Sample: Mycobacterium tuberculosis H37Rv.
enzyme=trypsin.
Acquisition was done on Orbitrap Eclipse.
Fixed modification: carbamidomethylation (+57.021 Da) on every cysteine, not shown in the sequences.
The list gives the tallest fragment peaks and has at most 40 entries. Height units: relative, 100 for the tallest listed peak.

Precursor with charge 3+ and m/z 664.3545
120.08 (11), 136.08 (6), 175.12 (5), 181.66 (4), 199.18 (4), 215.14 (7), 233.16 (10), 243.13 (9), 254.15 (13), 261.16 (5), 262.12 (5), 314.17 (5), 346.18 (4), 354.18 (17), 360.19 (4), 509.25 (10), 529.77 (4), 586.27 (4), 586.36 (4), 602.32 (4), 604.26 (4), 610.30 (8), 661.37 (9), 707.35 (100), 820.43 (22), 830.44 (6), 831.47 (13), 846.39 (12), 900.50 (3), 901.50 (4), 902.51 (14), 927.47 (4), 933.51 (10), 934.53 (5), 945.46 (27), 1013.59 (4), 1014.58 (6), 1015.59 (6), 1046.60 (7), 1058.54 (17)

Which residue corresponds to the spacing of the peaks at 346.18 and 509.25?
The two peaks differ by 163.07; this matches tyrosine (Y), residue mass 163.06.

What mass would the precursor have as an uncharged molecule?
Taking the proton mass 1.00728 off the m/z and then multiplying by 3 gives 1990.042 Da.

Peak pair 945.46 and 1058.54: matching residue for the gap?
gap=113.08; residue=leucine or isoleucine (L/I); residue mass=113.08

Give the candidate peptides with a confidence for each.
IEVDEPYVLILPTYGGGR
Assignment confidence: 0.99

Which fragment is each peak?
175.12 y1 | 346.18 y4 | 509.25 y5 | 610.30 y6 | 707.35 y7 | 354.18 y7²⁺ | 820.43 y8 | 933.51 y9 | 1046.60 y10 | 243.13 b2 | 586.27 b5 | 846.39 b7 | 945.46 b8 | 1058.54 b9 | 215.14 a2 | 360.19 int PYV | 586.36 int PYVLI | 136.08 Imm-Y